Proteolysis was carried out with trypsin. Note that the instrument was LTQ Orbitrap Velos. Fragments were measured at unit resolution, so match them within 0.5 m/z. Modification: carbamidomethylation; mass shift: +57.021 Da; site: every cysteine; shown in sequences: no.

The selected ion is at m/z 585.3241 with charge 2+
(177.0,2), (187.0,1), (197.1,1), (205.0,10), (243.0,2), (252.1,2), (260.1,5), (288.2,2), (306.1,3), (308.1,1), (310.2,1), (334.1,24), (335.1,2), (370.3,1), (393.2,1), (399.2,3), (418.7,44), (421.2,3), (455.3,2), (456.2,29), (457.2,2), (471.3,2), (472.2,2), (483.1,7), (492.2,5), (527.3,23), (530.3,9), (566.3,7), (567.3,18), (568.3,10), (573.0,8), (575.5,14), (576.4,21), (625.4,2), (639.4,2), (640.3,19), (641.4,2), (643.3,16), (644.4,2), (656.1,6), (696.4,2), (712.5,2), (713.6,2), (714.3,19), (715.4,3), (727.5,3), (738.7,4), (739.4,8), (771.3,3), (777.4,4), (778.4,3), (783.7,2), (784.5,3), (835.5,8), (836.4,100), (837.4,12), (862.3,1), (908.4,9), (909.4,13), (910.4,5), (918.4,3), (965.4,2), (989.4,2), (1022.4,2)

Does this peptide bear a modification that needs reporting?
Yep: a heavy SILAC label on R11.

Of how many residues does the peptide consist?
11 amino acid residues.

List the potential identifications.
FGEPVLAGFAR(+6) - 99%

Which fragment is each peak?
836.4 = y8, 418.7 = y8^2+, 456.2 = y4, 334.1 = b3, 527.3 = y5, 576.4 = precursor-H2O^2+, 640.3 = y6, 714.3 = b7, 643.3 = b6, 837.4 = y8 iso1, 205.0 = b2, 530.3 = b5, 739.4 = y7, 771.3 = b8, 715.4 = b7 iso1, 399.2 = y3, 306.1 = a3, 918.4 = b9, 1022.4 = y10, 644.4 = b6 iso1, 252.1 = y2, 696.4 = b7-H2O, 989.4 = b10, 457.2 = y4 iso1, 641.4 = y6 iso1, 177.0 = a2, 187.0 = b2-H2O

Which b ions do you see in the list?
b2, b3, b5, b6, b7, b8, b9 and b10.

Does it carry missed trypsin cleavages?
There are none.

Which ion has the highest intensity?
Peak at m/z 836.4, assigned y8: the last 8 residues (PVLAGFAR), charge 1+.